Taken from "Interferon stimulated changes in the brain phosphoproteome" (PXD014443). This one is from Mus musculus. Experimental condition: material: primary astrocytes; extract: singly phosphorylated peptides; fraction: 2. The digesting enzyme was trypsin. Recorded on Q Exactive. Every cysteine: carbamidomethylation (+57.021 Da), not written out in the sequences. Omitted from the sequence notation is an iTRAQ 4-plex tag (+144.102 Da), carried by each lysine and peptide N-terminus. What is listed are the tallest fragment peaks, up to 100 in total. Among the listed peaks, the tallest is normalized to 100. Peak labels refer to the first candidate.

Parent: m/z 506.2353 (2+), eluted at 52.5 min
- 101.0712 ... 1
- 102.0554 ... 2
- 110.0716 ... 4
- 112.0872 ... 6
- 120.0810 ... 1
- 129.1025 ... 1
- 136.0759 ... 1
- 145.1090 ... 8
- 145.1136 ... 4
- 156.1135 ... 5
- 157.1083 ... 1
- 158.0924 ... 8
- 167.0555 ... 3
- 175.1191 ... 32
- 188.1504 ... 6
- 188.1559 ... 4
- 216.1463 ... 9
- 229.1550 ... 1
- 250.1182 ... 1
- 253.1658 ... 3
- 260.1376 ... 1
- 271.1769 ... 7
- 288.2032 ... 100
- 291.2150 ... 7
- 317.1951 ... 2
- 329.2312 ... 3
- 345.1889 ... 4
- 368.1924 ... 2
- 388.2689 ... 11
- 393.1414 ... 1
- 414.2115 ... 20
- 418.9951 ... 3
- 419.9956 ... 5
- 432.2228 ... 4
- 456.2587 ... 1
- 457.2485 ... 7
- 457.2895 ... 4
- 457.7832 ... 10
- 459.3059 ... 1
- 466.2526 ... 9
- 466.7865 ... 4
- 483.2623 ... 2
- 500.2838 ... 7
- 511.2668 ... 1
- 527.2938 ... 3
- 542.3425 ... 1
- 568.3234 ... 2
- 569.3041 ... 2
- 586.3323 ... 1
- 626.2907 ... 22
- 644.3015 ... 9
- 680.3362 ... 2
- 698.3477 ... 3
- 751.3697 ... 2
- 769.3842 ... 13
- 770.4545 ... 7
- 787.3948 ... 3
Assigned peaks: 175.1191 y1 +R; 288.2032 y2 +L; 500.2838 y4 +PD; 216.1463 b1 +A; 345.1889 b2 +E; 157.1083 y1-H2O; 158.0924 y1-NH3; 271.1769 y2-NH3; 569.3041 y5-H3PO4; 698.3477 y6-H3PO4; 414.2115 b3-H3PO4; 511.2668 b4-H3PO4; 626.2907 b5-H3PO4; 188.1504 a1; 317.1951 a2; 457.2485 parent-H3PO4^2+; 102.0554 Imm-E; 112.0872 Imm-R-NH3; 145.1090 intact tag
What it could be:
1. AES(+79.97)PDLR (prob. 0.99)
Modified residues: phosphorylation on S3
Chemical formula: C36[13C]3H67N11[15N]O17P
Share of listed intensity explained: 64%
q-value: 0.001
Protein match: Pre-mRNA 3'-end-processing factor FIP1 (Fip1l1, Q9D824)
Position in protein: 278-284
Order taken from the database: P4-D5